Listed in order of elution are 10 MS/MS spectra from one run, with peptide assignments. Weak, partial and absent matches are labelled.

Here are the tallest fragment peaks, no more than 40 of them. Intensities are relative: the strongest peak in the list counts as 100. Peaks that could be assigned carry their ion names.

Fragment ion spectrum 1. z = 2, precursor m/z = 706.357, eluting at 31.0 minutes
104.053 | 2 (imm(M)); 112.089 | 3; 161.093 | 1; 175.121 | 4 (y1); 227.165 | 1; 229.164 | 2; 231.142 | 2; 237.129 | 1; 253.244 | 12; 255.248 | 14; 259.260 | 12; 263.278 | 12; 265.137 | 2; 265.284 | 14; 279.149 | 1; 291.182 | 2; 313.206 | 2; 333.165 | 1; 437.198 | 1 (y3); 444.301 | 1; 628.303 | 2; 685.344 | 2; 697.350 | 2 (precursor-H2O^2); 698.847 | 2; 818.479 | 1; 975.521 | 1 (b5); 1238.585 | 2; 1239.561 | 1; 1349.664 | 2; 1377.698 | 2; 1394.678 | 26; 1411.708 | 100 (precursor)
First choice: [TMTpro]-RQQEEMMR, highly likely, 90%
Mods: a TMTpro tag on the N-terminus

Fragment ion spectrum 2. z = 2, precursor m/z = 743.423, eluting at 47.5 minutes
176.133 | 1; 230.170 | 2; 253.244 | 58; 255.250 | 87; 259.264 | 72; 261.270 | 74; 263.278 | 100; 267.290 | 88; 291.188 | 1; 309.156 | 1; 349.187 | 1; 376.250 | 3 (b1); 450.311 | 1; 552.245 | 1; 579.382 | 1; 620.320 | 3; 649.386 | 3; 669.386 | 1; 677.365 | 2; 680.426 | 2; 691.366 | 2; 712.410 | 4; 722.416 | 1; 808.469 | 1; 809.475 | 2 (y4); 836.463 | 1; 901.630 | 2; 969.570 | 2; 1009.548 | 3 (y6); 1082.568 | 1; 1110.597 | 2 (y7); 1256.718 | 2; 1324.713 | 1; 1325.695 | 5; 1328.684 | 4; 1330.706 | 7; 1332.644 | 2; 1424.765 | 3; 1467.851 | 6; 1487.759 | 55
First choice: [TMTpro]-ATAETQEK[TMTpro], highly likely, 90%
Mods: a TMTpro tag on the N-terminus and a TMTpro tag on K8

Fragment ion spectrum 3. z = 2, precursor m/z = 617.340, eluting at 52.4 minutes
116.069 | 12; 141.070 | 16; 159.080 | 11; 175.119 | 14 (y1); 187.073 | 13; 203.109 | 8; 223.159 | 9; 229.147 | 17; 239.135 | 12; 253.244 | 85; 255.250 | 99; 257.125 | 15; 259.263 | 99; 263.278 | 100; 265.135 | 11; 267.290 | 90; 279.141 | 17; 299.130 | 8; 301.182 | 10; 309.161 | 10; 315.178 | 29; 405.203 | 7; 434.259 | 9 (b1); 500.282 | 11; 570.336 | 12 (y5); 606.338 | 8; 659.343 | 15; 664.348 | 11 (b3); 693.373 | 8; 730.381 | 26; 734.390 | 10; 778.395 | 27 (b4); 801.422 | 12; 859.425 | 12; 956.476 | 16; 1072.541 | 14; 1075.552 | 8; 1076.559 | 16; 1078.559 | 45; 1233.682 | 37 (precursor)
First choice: [TMTpro]-ETENLAPR, highly likely, 90%
Mods: a TMTpro tag on the N-terminus

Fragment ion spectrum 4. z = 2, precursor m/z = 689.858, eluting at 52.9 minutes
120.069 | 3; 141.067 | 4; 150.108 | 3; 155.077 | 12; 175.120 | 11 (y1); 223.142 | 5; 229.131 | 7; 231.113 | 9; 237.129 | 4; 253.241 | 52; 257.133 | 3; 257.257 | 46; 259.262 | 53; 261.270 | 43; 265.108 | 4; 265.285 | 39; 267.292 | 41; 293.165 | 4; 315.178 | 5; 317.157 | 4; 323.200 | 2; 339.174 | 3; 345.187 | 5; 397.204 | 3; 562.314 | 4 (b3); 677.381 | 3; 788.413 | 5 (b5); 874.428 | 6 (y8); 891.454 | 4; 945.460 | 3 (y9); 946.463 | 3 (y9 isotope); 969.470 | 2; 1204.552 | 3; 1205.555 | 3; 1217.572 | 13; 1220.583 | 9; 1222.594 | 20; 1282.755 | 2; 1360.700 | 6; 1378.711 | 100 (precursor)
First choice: [TMTpro]-EAGPELSSER, highly likely, 90%
Mods: a TMTpro tag on the N-terminus

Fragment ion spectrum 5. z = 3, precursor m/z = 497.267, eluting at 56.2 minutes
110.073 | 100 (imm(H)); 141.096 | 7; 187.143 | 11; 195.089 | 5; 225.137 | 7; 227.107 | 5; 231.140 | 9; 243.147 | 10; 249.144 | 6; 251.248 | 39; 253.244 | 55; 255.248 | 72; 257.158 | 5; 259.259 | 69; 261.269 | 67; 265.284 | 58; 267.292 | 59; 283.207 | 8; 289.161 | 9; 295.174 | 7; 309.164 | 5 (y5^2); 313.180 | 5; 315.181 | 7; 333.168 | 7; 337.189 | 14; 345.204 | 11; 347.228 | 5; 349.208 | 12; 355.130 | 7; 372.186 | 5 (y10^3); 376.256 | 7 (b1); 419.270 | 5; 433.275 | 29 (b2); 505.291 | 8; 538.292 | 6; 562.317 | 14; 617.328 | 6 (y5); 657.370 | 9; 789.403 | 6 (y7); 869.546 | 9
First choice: [TMTpro]-AGHMATLEEAR, highly likely, 85% / something else, less likely, 15%
Mods: a TMTpro tag on the N-terminus

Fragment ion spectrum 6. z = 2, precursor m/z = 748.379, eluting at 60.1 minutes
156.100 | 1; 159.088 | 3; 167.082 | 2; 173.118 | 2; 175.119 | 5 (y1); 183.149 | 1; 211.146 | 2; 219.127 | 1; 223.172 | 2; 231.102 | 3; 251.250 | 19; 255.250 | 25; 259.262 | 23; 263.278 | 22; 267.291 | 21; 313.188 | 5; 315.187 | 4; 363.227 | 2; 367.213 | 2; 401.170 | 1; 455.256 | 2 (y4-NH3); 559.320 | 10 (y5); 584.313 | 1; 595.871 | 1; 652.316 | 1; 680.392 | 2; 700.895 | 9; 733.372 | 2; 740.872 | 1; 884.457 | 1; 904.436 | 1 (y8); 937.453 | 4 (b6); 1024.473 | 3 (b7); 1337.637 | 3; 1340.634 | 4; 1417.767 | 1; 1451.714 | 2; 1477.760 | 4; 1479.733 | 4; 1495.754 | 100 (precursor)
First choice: [TMTpro]-TADETDSPLSR, highly likely, 90%
Mods: a TMTpro tag on the N-terminus
Protein match: Dixin (Dixdc1, A0A9J7JKI6)

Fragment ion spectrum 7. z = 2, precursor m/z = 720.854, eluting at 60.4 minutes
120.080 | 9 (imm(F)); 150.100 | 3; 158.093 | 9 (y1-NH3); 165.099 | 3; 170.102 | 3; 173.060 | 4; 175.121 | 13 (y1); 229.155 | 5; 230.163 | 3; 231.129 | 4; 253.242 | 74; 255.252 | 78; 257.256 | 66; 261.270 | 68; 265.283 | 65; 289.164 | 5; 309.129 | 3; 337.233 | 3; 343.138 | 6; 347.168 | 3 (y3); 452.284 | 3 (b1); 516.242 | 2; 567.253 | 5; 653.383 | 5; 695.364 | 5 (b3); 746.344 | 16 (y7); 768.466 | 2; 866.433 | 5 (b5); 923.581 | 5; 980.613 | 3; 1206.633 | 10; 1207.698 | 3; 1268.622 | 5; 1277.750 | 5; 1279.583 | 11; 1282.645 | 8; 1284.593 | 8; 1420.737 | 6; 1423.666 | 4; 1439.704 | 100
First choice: [TMTpro]-FQDGNVEGDR, highly likely, 90%
Mods: a TMTpro tag on the N-terminus

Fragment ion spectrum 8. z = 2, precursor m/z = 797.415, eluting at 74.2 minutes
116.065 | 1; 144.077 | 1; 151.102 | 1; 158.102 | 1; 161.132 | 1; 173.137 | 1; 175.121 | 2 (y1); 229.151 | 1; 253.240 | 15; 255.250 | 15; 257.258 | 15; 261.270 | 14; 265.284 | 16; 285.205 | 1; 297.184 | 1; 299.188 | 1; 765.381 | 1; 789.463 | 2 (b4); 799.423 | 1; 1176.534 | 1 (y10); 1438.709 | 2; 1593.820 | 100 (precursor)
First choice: [TMTpro]-IIEESTQC[Carbamidomethyl]GPR, highly likely, 90%
Mods: a TMTpro tag on the N-terminus and carbamidomethylation on C8

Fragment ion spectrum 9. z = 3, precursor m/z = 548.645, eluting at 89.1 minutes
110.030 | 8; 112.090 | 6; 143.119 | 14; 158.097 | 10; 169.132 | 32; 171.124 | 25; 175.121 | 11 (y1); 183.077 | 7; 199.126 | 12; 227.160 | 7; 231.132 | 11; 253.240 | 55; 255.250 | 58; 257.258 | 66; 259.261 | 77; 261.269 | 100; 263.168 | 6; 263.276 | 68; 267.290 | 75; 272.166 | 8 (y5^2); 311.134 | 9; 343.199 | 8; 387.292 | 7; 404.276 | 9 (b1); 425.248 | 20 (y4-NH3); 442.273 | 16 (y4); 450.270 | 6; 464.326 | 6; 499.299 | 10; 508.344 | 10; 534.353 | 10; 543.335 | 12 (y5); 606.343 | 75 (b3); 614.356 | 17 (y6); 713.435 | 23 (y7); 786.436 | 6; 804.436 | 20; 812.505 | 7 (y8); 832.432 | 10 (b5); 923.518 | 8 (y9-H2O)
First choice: [TMTpro]-VSDPEVVATPVAR, almost certain, 99%
Mods: a TMTpro tag on the N-terminus

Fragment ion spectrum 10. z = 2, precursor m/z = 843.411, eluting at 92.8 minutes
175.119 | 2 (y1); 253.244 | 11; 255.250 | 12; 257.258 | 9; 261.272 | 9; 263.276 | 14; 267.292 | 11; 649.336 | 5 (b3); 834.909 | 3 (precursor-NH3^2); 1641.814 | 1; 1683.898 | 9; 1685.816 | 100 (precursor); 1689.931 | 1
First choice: [TMTpro]-NTEIC[Carbamidomethyl]DELMTR, about even, 60% / something else, about even, 40%

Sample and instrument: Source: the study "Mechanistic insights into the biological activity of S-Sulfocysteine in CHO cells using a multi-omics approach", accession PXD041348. This sample is of Cricetulus griseus origin. Recorded for this sample: run type: fraction series; strain: CHO-K1 GS; material: cells; extract: tryptic peptides, high pH reversed-phase fraction; fraction: fraction 1. The protease used was trypsin. Instrument for these spectra: timsTOF Pro.